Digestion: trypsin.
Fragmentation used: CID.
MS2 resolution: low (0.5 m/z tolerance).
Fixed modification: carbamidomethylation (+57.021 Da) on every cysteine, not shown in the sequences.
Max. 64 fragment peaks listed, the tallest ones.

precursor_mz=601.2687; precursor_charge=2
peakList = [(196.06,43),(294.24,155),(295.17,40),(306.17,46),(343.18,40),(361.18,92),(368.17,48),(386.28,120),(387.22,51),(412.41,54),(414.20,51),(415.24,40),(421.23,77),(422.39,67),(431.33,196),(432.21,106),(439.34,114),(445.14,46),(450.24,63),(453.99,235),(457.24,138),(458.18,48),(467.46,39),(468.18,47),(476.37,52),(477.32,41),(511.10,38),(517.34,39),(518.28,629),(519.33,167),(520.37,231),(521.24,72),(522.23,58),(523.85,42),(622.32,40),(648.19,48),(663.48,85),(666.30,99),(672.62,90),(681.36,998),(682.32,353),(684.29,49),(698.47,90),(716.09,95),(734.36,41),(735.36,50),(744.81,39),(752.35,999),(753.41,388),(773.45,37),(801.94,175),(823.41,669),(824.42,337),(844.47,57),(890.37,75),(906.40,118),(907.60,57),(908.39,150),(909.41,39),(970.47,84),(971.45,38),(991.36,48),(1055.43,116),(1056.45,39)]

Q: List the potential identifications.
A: GSSM(ox)AAYSHFK - secure

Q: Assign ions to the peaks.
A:
* 294.24 = y2
* 431.33 = y3
* 518.28 = y4
* 681.36 = y5
* 752.35 = y6
* 823.41 = y7
* 412.41 = y7++
* 970.47 = y8
* 450.24 = b5
* 521.24 = b6
* 684.29 = b7
* 908.39 = b9
* 1055.43 = b10
* 414.20 = y3-NH3
* 734.36 = y6-H2O
* 735.36 = y6-NH3
* 520.37 = y9-H2O++
* 361.18 = b4-H2O
* 666.30 = b7-H2O
* 890.37 = b9-H2O
* 519.33 = y4 iso1
* 682.32 = y5 iso1
* 753.41 = y6 iso1
* 824.42 = y7 iso1
* 909.41 = b9 iso1
* 971.45 = y8 iso1
* 1056.45 = b10 iso1

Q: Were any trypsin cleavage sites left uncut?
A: The peptide contains none.